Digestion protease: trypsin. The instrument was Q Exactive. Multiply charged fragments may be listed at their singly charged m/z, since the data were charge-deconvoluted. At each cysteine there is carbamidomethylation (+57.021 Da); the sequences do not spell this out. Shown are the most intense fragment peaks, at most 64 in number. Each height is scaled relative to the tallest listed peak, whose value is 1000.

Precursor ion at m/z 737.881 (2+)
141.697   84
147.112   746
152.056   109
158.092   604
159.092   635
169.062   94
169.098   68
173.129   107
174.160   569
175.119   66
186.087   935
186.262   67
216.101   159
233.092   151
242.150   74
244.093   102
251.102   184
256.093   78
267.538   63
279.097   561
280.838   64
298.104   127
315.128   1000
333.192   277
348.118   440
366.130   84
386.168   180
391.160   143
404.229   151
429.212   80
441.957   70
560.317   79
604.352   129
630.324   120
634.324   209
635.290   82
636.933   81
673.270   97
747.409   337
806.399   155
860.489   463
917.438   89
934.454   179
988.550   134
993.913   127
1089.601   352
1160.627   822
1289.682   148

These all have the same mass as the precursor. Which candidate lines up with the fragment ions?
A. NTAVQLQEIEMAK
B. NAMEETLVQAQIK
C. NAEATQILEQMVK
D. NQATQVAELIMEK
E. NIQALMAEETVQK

The answer is C.

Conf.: 99%
Assignments: 315.128 [b3], 186.087 [b2], 1160.627 [y10], 147.112 [y1], 158.092 [a2], 860.489 [y7], 1089.601 [y9], 747.409 [y6], 634.324 [y5], 386.168 [b4], 1289.682 [y11], 988.550 [y8], 298.104 [b3-NH3], 169.062 [b2-NH3], 242.150 [internal QI]